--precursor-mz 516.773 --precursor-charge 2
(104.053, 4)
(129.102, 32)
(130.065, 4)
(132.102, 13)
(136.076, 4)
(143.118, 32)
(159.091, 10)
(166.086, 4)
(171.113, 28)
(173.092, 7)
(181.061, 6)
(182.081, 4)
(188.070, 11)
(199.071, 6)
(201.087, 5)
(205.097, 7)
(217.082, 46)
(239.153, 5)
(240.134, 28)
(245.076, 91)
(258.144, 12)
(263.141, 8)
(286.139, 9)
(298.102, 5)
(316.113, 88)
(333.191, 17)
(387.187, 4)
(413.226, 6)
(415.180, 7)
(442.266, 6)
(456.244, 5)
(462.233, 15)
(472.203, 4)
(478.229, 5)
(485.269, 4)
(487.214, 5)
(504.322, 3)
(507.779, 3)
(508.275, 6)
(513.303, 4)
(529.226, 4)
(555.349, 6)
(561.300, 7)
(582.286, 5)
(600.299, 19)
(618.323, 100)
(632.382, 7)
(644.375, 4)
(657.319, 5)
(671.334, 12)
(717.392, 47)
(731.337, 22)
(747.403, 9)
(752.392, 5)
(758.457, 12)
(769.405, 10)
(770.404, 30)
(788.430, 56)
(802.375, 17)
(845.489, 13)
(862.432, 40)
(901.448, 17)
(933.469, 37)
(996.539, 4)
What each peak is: {"y1 +I": 132.10, "y2 +M": 263.14, "y4 +KL": 504.32, "y5 +Q": 632.38, "y6 +D": 747.40, "y7 +D": 862.43, "y8 +A": 933.47, "b2 +VA": 171.11, "b3 +D": 286.14, "b5 +DQ": 529.23, "b6 +K": 657.32, "b7 +L": 770.40, "b8 +M": 901.45, "b7-H2O": 752.39, "a2": 143.12, "a3": 258.14, "internal-DQKL": 485.27, "internal-DDQK": 487.21, "M immonium": 104.05}
Leading candidate: VADDQKLMI [99%]
Formula: C44H77N11O15S; Share of listed intensity explained: 26%; Backbone bonds with an ion: 8 of 8; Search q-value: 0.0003; Order not shown by the fragments: none

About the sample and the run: The origin of the sample is Homo sapiens. Experimental condition: strain: C8166; material: T cell line cells; treatment: HIV-1 IIIB infection; extract: HLA class I-bound peptides (W6/32 immunoprecipitation). Digestion enzyme: none used. Mass spectrometer: Orbitrap Fusion Lumos.